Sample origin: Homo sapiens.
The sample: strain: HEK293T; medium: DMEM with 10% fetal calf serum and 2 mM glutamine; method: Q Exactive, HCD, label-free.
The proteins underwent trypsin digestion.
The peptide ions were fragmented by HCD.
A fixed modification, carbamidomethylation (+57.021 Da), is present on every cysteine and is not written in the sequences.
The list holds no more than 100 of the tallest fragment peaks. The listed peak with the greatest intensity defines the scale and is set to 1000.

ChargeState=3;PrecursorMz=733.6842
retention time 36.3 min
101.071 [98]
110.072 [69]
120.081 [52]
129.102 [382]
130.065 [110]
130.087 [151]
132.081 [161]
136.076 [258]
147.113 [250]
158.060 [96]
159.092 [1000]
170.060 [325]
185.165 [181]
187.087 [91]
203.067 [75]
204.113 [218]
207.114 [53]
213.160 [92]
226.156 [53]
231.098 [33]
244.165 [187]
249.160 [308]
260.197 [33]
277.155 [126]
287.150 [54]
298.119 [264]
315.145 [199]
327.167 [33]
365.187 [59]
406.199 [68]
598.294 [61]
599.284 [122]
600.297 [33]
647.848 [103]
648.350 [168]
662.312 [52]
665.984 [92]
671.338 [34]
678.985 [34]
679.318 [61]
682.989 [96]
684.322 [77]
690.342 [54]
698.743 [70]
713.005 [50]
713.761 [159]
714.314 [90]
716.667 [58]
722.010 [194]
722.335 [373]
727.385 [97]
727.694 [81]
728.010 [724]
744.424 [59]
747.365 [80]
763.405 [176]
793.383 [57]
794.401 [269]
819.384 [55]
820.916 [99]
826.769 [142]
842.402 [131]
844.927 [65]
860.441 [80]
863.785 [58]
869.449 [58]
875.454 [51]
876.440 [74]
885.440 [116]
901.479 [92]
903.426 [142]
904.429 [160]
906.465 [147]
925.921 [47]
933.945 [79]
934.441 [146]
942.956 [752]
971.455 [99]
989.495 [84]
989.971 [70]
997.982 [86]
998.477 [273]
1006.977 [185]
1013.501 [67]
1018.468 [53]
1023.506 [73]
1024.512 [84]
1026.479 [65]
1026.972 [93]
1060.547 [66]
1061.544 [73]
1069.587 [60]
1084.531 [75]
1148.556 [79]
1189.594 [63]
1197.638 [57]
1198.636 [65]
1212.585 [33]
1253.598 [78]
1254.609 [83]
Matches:
- WQDEDGKKQLEKDFSSMK [99%]
PTMs: none | Formula: C95H147N25O33S | Matched intensity: 47% | Source protein: Large ribosomal subunit protein uL3 (RPL3, P39023) | Location: 137-154 | Neutral mass: 2198.031 Da
Ions assigned:
* 147.113 = y1
* 365.187 = y3
* 599.284 = y5
* 714.314 = y6
* 842.402 = y7
* 971.455 = y8
* 1084.531 = y9
* 1212.585 = y10
* 763.405 = y13^2
* 820.916 = y14^2
* 885.440 = y15^2
* 942.956 = y16^2
* 1006.977 = y17^2
* 315.145 = b2
* 679.318 = b11^2
* 1026.972 = b17^2
* 129.102 = y1-H2O
* 130.087 = y1-NH3
* 598.294 = y10-NH3^2
* 876.440 = y15-H2O^2
* 933.945 = y16-H2O^2
* 934.441 = y16-NH3^2
* 997.982 = y17-H2O^2
* 998.477 = y17-NH3^2
* 298.119 = b2-NH3
* 1018.468 = b17-NH3^2
* 287.150 = a2
* 727.694 = prec-H2O^3
* 728.010 = prec-NH3^3
* 101.071 = Q immonium
* 120.081 = F immonium
* 159.092 = W immonium